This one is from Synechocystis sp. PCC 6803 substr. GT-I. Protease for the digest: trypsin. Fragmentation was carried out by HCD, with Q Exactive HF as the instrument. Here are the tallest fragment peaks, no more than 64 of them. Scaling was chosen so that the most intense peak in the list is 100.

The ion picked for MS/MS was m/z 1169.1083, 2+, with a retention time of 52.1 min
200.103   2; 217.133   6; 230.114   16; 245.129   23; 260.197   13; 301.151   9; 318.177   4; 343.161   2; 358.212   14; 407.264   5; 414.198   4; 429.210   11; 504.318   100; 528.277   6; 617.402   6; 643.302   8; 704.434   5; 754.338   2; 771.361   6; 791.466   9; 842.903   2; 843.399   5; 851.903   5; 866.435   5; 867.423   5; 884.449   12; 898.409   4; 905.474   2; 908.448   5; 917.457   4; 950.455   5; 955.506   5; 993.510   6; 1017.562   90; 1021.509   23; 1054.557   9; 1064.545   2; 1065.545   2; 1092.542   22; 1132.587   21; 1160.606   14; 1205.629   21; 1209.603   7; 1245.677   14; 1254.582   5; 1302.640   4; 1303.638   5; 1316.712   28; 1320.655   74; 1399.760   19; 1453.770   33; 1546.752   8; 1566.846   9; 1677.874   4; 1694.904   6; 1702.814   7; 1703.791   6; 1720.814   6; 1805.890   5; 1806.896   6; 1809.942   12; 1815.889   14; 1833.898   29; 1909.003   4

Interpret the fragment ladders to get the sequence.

With m/z 1169.1083 and charge 2+, the precursor has a neutral mass of 2336.202 Da.

From the C-terminus, the y series, with water plus one proton (19.018) as its origin:
y2 260.197: +241.179 = a gap, perhaps K + L/I
y3 407.264: +147.067 = F
y4 504.318: +97.054 = P
y5 617.402: +113.084 = L/I
y6 704.434: +87.032 = S
y7 791.466: +87.032 = S
y9 1017.562: +226.096 = a gap, perhaps E + P
y10 1132.587: +115.025 = D
y11 1245.677: +113.090 = L/I
y12 1316.712: +71.035 = A
y13 1453.770: +137.058 = H
y14 1566.846: +113.076 = L/I
y15 1694.904: +128.058 = Q
y16 1809.942: +115.038 = D
y17 1909.003: +99.061 = V
Between the last y ion and the whole peptide (MH+): 428.21 = an unread stretch

Here is the b series, read from the N-terminus and starting from a proton (1.007):
b2 230.114: +229.107 = a gap, perhaps Q + T
b3 301.151: +71.037 = A
b4 429.210: +128.059 = Q
b5 528.277: +99.067 = V
b6 643.302: +115.025 = D
b7 771.361: +128.059 = Q
b8 884.449: +113.088 = L/I
b9 1021.509: +137.060 = H
b10 1092.542: +71.033 = A
b11 1205.629: +113.087 = L/I
b12 1320.655: +115.026 = D
b14 1546.752: +226.097 = a gap, perhaps E + P
b16 1720.814: +174.062 = possibly S + S
b17 1833.898: +113.084 = L/I

Result: [229.107 Da]AQVDQLHALD[226.097 Da]SSLPF[241.179 Da], incomplete where a mass is shown. L stands for leucine or isoleucine, which have the same mass.

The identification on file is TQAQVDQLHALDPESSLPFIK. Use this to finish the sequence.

TQ weighs 229.106, for the gap of 229.107.
PE weighs 226.095, for the gap of 226.097.
IK weighs 241.179, for the gap of 241.179.
Whole peptide: calculated 2336.201 Da, measured 2336.202.

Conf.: confident
Identified fragments: y4 = 504.318; y9 = 1017.562; b12 = 1320.655; y13 = 1453.770; b17 = 1833.898; y12 = 1316.712; b9 = 1021.509; internal PF = 245.129; b10 = 1092.542; b11 = 1205.629; y10 = 1132.587; b2 = 230.114; b17-H2O = 1815.889; y11 = 1245.677; internal LPF = 358.212; y2 = 260.197; y16 = 1809.942; b8 = 884.449; b4 = 429.210; y14 = 1566.846; y19++ = 1054.557; b3 = 301.151; y7 = 791.466; b6 = 643.302; b14 = 1546.752; b16-H2O = 1702.814; b7 = 771.361; b5 = 528.277; b16 = 1720.814; y5 = 617.402; y15 = 1694.904; b16-NH3 = 1703.791; a9 = 993.510; internal PF-CO = 217.133; b16-H2O++ = 851.903; b12-NH3 = 1303.638; y6 = 704.434; b17-H2O++ = 908.448; b8-H2O = 866.435; y3 = 407.264; b8-NH3 = 867.423; b17++ = 917.457; y15-NH3 = 1677.874; y17 = 1909.003; internal AQVD = 414.198; b12-H2O = 1302.640; a10 iso1 = 1065.545; b7-NH3 = 754.338; internal QA = 200.103; a10 = 1064.545; y16++ = 905.474; internal QVD = 343.161